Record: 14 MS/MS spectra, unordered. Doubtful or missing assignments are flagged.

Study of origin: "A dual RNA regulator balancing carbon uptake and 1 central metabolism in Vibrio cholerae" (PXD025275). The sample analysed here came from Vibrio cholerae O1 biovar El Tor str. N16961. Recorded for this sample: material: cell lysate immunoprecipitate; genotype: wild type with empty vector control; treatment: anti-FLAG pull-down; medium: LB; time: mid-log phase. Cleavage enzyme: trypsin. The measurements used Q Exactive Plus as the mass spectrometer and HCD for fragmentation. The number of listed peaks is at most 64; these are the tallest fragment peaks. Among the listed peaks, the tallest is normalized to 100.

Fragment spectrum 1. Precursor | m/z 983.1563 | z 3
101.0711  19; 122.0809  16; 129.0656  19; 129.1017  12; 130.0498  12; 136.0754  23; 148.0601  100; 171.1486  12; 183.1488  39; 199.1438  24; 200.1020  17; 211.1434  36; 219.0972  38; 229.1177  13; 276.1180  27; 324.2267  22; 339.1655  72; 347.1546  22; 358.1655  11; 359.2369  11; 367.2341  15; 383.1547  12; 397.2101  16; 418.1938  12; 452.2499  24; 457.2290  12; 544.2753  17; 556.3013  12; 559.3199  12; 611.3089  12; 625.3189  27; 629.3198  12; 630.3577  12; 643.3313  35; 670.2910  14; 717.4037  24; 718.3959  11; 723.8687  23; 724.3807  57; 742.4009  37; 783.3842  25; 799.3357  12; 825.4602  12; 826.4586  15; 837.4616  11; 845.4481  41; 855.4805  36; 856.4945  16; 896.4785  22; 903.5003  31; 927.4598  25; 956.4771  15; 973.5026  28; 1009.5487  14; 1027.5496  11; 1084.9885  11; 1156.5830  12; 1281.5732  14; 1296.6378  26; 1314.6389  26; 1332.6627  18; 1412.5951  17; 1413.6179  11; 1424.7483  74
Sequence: VVIDESVIN[+0.9840]GESAPLLIYSANESQAAGAE (confidence 0.85)
Mods: deamidation on N9; Calculated mass: 2946.4346 Da; Precursor error: +4.2 ppm; Measured neutral mass: 2946.447 Da
Fragment assignments:
y1+: 148.0601
y2+: 219.0972
y3+: 276.1180
y4+: 347.1546
y5+: 418.1938
b2+: 199.1438
b5+: 556.3013
b6+: 643.3313
b7+: 742.4009
b8+: 855.4805
b11+: 1156.5830
b13+: 1314.6389
y1-H2O+: 130.0498
b6-H2O+: 625.3189
b7-H2O+: 724.3807
b8-H2O+: 837.4616
b13-H2O+: 1296.6378
a2+: 171.1486
internal AAG: 200.1020
internal PLL: 324.2267
internal VIDE: 457.2290
imm. Q: 101.0711
imm. Y: 136.0754

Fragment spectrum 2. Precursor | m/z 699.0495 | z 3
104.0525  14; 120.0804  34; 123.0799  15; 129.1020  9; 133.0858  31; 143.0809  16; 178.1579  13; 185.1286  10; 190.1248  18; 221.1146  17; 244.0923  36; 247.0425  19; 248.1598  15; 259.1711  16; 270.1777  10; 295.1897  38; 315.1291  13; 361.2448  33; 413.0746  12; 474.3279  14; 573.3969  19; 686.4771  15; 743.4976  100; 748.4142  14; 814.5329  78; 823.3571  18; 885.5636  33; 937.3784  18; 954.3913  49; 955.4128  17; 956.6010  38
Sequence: NEAIM[+15.9949]TFMLAAAAGIVLLTK at M+1 (confidence 0.85); alternatively NEAIMTFM[+15.9949]LAAAAGIVLLTK at M+1 (confidence 0.15)
Mods: oxidation on M5; Calculated mass: 2093.1265 Da; Measured neutral mass: 2094.127 Da (M+1 peak)
Fragment assignments, taking the likeliest candidate:
y2+: 248.1598
y3+: 361.2448
y4+: 474.3279
y5+: 573.3969
y6+: 686.4771
y7+: 743.4976
y8+: 814.5329
y9+: 885.5636
y10+: 956.6010
b2+: 244.0923
b3+: 315.1291
b7+: 823.3571
b8+: 954.3913
y1-H2O+: 129.1020
b8-NH3+: 937.3784
internal AA: 143.0809
internal AI: 185.1286
internal GIV: 270.1777
imm. M: 104.0525
imm. F: 120.0804

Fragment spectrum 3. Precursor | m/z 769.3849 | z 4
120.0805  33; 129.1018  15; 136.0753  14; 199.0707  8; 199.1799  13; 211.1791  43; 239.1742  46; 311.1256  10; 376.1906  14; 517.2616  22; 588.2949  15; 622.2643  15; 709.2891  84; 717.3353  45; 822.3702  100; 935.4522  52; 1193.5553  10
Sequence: [+26.0157]-VLYDAEISQIHQSVTDTNVILSMDNSR (confidence 0.40)
Measured neutral mass: 3073.510 Da
Fragment assignments:
y3+: 376.1906
y5+: 622.2643
y6+: 709.2891
y7+: 822.3702
y8+: 935.4522
b2+: 239.1742
b4+: 517.2616
b5+: 588.2949
b6+: 717.3353
a2+: 211.1791
imm. Y: 136.0753

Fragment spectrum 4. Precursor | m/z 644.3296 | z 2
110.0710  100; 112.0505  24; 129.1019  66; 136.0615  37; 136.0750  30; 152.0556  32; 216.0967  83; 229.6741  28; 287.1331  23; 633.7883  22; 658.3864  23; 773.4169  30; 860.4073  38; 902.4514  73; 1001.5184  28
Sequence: NTAVEN[+0.9840]GGIGQVK (confidence 0.90)
Mods: deamidation on N6; Calculated mass: 1286.6466 Da; Precursor error: -1.5 ppm; Measured neutral mass: 1286.645 Da
Fragment assignments:
y7+: 658.3864
y8+: 773.4169
y9+: 902.4514
y10+: 1001.5184
b2+: 216.0967
b3+: 287.1331
y1-H2O+: 129.1019

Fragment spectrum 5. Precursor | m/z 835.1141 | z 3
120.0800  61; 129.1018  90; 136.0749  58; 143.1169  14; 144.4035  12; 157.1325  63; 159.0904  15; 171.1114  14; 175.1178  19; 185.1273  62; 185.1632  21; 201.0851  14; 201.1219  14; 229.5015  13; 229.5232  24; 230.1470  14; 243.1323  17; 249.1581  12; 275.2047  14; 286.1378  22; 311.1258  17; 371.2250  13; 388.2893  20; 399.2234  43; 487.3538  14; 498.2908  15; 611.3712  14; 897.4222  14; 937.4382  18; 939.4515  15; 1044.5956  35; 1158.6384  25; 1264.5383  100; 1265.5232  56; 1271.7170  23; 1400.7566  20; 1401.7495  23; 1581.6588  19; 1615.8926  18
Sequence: VADLVLVLVSTKPDDADSVFENR at M+1 (confidence 0.85)
Mods: none; Calculated mass: 2501.3013 Da; Measured neutral mass: 2502.320 Da (M+1 peak)
Fragment assignments:
y1+: 175.1178
y8+: 937.4382
y11+: 1264.5383
b2+: 171.1114
b3+: 286.1378
b4+: 399.2234
b5+: 498.2908
b6+: 611.3712
a2+: 143.1169
a4+: 371.2250
imm. F: 120.0800

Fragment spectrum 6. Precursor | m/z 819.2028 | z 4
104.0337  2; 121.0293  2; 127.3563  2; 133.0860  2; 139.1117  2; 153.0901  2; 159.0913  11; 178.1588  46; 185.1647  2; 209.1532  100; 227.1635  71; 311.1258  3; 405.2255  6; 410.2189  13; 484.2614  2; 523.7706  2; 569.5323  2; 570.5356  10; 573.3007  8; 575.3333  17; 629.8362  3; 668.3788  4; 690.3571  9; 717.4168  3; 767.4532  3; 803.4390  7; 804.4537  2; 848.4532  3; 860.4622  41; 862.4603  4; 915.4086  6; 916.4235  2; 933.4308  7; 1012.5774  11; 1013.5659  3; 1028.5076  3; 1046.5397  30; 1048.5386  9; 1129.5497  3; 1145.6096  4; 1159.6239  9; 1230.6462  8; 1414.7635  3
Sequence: QETMQTTLIVLAVSIVMALALWGIDGIMVR at M+1 (confidence 0.90)
Mods: none; Calculated mass: 3271.7746 Da; Measured neutral mass: 3272.782 Da (M+1 peak)
Fragment assignments:
y3+: 405.2255
y5+: 575.3333
y6+: 690.3571
y7+: 803.4390
y8+: 860.4622
y9+: 1046.5397
y9++: 523.7706
y10+: 1159.6239
b8+: 933.4308
b9-H2O+: 1028.5076
imm. W: 159.0913

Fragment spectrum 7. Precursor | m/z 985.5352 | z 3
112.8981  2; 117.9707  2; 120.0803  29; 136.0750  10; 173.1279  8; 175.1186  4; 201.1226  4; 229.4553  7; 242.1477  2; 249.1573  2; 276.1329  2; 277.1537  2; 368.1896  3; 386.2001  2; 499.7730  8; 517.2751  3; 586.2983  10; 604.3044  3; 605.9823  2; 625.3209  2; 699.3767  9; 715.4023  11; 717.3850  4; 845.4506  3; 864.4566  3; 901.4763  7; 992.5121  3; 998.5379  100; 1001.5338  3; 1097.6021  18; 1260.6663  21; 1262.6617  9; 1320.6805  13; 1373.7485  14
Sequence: TVGGAFAIQFSLGAFILYVPWGQELLR at M+1 (confidence 0.99)
Mods: none; Calculated mass: 2952.5902 Da; Measured neutral mass: 2953.584 Da (M+1 peak)
Fragment assignments:
y1+: 175.1186
y6+: 715.4023
y7+: 901.4763
y8+: 998.5379
y8++: 499.7730
y9+: 1097.6021
y10+: 1260.6663
y11+: 1373.7485
b2+: 201.1226
b5+: 386.2001
b7+: 604.3044
b8+: 717.3850
b9+: 845.4506
b10+: 992.5121
b14+: 1320.6805
b5-H2O+: 368.1896
b7-H2O+: 586.2983
b8-H2O+: 699.3767
a2+: 173.1279
internal IQ: 242.1477
internal LY-CO: 249.1573
internal QF: 276.1329
internal LY: 277.1537
imm. F: 120.0803
imm. Y: 136.0750

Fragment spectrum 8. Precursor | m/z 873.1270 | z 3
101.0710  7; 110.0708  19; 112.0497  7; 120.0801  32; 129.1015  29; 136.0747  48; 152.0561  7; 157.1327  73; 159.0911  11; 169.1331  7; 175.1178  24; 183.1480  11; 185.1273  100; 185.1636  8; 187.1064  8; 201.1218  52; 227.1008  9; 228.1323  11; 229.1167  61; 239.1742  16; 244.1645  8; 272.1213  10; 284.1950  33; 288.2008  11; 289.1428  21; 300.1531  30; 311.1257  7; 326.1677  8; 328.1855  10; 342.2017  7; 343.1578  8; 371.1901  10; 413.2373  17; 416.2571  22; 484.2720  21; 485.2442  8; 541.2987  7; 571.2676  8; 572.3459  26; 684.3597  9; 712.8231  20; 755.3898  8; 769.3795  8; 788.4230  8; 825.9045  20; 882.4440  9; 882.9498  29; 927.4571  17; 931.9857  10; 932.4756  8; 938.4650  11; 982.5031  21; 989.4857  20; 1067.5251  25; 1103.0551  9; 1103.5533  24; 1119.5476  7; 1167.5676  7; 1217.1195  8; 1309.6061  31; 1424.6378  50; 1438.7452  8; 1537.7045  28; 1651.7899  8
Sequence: ALVEAGVDVLLIDSSH[+15.9949]GHSEGVLQR (confidence 0.55)
Measured neutral mass: 2616.359 Da
Fragment assignments:
y1+: 175.1178
y3+: 416.2571
y5+: 572.3459
y7+: 788.4230
y9+: 982.5031
y12+: 1309.6061
y13+: 1424.6378
y13++: 712.8231
y14+: 1537.7045
y14++: 769.3795
y15++: 825.9045
y16++: 882.4440
y17++: 931.9857
y18++: 989.4857
y20++: 1067.5251
y21++: 1103.0551
y22++: 1167.5676
y23++: 1217.1195
b2+: 185.1273
b3+: 284.1950
b4+: 413.2373
b5+: 484.2720
b6+: 541.2987
b8+: 755.3898
y6-NH3+: 684.3597
a2+: 157.1327
internal VE-CO: 201.1218
internal AGV: 228.1323
internal VE: 229.1167
internal GVD: 272.1213
internal VEA: 300.1531
internal DVL: 328.1855
internal LVE: 342.2017
internal AGVD: 343.1578
internal GVDV: 371.1901
imm. Q: 101.0710
imm. H: 110.0708

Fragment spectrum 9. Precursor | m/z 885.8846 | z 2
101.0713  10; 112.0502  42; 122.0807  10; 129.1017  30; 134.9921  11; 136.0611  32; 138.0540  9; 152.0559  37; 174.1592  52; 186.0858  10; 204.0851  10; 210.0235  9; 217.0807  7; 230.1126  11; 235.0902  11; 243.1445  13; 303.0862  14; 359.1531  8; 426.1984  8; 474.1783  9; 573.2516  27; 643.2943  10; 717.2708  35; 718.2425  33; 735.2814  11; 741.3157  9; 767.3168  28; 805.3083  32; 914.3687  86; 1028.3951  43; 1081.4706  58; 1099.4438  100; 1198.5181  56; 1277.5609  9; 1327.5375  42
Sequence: VDTQEVANPVSTEGSSE plus a sodium ion in place of a proton (+21.982 Da), site not determined (confidence 0.40)
Measured neutral mass: 1769.755 Da
Fragment assignments:
y2+: 235.0902
y7+: 718.2425
y9+: 914.3687
y10+: 1028.3951
y11+: 1099.4438
y12+: 1198.5181
y13+: 1327.5375
b5+: 573.2516
y2-H2O+: 217.0807
b4-H2O+: 426.1984
internal AN: 186.0858
internal TQ: 230.1126
internal TQE: 359.1531
internal DTQE: 474.1783
imm. Q: 101.0713

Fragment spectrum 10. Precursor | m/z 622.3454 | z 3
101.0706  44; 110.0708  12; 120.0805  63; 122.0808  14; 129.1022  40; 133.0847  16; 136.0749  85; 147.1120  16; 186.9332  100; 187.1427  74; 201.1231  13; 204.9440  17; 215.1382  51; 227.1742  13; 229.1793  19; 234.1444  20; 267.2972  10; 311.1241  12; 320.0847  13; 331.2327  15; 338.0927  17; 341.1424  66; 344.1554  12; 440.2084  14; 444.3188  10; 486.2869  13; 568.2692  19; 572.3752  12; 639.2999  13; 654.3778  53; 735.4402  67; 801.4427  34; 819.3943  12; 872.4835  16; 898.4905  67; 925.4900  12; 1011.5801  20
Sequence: TLAPQDVQLYYQIALK at M+1 (confidence 0.98)
Mods: none; Calculated mass: 1863.0142 Da; Measured neutral mass: 1864.014 Da (M+1 peak)
Fragment assignments:
y1+: 147.1120
y3+: 331.2327
y4+: 444.3188
y5+: 572.3752
y6+: 735.4402
y7+: 898.4905
y8+: 1011.5801
b2+: 215.1382
y1-H2O+: 129.1022
a2+: 187.1427
internal PQD: 341.1424
internal PQDVQ: 568.2692
imm. Q: 101.0706
imm. Y: 136.0749

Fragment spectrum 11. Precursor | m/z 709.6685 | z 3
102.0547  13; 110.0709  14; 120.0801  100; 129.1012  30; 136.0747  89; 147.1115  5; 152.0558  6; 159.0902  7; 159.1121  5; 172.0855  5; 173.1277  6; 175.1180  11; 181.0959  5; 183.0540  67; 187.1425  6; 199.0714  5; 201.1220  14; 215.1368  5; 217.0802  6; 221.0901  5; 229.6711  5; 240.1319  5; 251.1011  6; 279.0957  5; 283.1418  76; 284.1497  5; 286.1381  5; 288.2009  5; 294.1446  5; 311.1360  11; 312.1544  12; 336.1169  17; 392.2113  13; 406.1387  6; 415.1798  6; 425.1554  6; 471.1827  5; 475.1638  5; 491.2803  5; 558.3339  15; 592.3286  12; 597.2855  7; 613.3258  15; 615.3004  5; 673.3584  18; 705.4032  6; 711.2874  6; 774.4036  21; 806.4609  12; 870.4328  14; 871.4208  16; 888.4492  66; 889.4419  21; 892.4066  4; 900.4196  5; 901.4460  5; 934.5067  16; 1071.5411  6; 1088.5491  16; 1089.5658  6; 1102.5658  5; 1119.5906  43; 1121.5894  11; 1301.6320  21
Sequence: ESIEGVEFM[+15.9949]SINTDAQALR at M+1 (confidence 0.85); alternatively ESIEGVEFM[+15.9949]SIN[+0.9840]TDAQALR (confidence 0.05)
Mods: oxidation on M9; Calculated mass: 2124.9997 Da; Measured neutral mass: 2125.984 Da (M+1 peak)
Fragment assignments, taking the likeliest candidate:
y1+: 175.1180
y2+: 288.2009
y5+: 558.3339
y6+: 673.3584
y7+: 774.4036
y8+: 888.4492
b2+: 217.0802
b6+: 615.3004
y8-H2O+: 870.4328
y8-NH3+: 871.4208
y10-NH3+: 1071.5411
b2-H2O+: 199.0714
b3-H2O+: 312.1544
b6-H2O+: 597.2855
a1+: 102.0547
internal EGV: 286.1381
internal EGVE: 415.1798
imm. F: 120.0801

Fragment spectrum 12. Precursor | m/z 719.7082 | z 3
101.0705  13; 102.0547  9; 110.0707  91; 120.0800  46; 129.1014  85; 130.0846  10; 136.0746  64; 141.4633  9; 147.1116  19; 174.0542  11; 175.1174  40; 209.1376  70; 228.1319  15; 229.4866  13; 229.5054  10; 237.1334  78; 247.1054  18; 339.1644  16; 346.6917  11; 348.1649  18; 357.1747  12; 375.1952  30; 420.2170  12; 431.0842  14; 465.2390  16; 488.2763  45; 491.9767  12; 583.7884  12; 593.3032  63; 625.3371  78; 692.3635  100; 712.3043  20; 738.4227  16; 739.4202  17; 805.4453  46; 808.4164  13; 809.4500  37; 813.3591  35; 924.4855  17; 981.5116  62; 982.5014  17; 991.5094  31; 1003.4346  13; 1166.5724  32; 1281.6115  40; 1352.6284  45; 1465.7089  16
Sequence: HVEVQVIADGQGN[+0.9840]AIHLAER (confidence 0.99)
Mods: deamidation on N13; Calculated mass: 2156.0974 Da; Precursor error: +2.5 ppm; Measured neutral mass: 2156.103 Da
Fragment assignments:
y1+: 175.1174
y3+: 375.1952
y4+: 488.2763
y5+: 625.3371
y6+: 738.4227
y7+: 809.4500
y8+: 924.4855
y9+: 981.5116
y11+: 1166.5724
y11++: 583.7884
y12+: 1281.6115
y13+: 1352.6284
y14+: 1465.7089
b2+: 237.1334
b4+: 465.2390
b5+: 593.3032
b6+: 692.3635
b6++: 346.6917
b7+: 805.4453
b9+: 991.5094
b3-H2O+: 348.1649
a2+: 209.1376
internal VQ: 228.1319
internal EVQ-H2O: 339.1644
internal EVQ: 357.1747
imm. Q: 101.0705
imm. E: 102.0547
imm. H: 110.0707

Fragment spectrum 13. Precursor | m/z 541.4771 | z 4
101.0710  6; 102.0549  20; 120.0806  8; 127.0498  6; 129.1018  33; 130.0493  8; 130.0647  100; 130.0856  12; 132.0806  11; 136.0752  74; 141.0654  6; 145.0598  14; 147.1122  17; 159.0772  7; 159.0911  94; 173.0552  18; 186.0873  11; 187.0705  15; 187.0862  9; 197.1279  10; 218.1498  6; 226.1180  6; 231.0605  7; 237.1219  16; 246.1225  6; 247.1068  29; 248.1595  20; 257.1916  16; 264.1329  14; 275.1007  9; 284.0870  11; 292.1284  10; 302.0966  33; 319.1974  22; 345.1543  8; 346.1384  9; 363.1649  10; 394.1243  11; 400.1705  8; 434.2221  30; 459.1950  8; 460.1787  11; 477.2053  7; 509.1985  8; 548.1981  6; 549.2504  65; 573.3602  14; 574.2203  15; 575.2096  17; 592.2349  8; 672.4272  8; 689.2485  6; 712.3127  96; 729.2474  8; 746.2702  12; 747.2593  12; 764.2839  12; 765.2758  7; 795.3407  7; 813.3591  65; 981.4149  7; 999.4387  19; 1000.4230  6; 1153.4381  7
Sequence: QYANDN[+0.9840]GVDGEWTYDDATK (confidence 0.90)
Mods: deamidation on N6; Calculated mass: 2161.8712 Da; Precursor error: +3.7 ppm; Measured neutral mass: 2161.879 Da
Fragment assignments:
y1+: 147.1122
y2+: 248.1595
y3+: 319.1974
y4+: 434.2221
y5+: 549.2504
y6+: 712.3127
y7+: 813.3591
y8+: 999.4387
b2+: 292.1284
b3+: 363.1649
b4+: 477.2053
b5+: 592.2349
b7+: 764.2839
y1-H2O+: 129.1018
y1-NH3+: 130.0856
b2-NH3+: 275.1007
b3-H2O+: 345.1543
b3-NH3+: 346.1384
b4-H2O+: 459.1950
b4-NH3+: 460.1787
b5-H2O+: 574.2203
b5-NH3+: 575.2096
b6-H2O+: 689.2485
b7-H2O+: 746.2702
b7-NH3+: 747.2593
a1+: 101.0710
a2+: 264.1329
internal N[+0.9840]G-CO: 145.0598
internal GE-CO: 159.0772
internal N[+0.9840]G: 173.0552
internal AN: 186.0873
internal GE: 187.0705
internal DN[+0.9840]: 231.0605
internal DGE-H2O: 284.0870
internal DGE: 302.0966
internal YDD: 394.1243
imm. E: 102.0549
imm. Y: 136.0752
imm. W: 159.0911

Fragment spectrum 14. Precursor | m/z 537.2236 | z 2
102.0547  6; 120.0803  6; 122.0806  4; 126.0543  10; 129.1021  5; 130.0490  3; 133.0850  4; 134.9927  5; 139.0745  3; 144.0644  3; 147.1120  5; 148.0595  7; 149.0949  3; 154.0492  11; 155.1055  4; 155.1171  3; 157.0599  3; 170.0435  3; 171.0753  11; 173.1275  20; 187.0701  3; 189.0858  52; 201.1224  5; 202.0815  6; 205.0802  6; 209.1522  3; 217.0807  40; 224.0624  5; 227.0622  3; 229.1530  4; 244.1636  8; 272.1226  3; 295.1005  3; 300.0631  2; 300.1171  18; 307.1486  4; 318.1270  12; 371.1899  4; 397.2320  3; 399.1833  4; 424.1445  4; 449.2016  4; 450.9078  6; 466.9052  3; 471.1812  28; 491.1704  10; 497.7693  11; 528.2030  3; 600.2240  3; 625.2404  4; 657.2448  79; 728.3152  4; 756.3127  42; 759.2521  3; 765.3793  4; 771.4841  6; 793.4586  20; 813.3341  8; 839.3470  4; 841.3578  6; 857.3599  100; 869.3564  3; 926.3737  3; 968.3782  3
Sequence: SETVGEPFGE, carrying a sodium ion in place of a proton (+21.982 Da) at an undetermined site (confidence 0.90)
Measured neutral mass: 1072.433 Da
Fragment assignments:
y1+: 148.0595
y2+: 205.0802
y4+: 449.2016
y5+: 600.2240
y6+: 657.2448
y7+: 756.3127
y8+: 857.3599
b2+: 217.0807
b3+: 318.1270
b6+: 625.2404
b8+: 869.3564
b9+: 926.3737
y1-H2O+: 130.0490
y2-H2O+: 187.0701
y8-H2O+: 839.3470
b3-H2O+: 300.1171
b4-H2O+: 399.1833
a2+: 189.0858
internal TV-CO: 173.1275
internal TV: 201.1224
imm. E: 102.0547
imm. F: 120.0803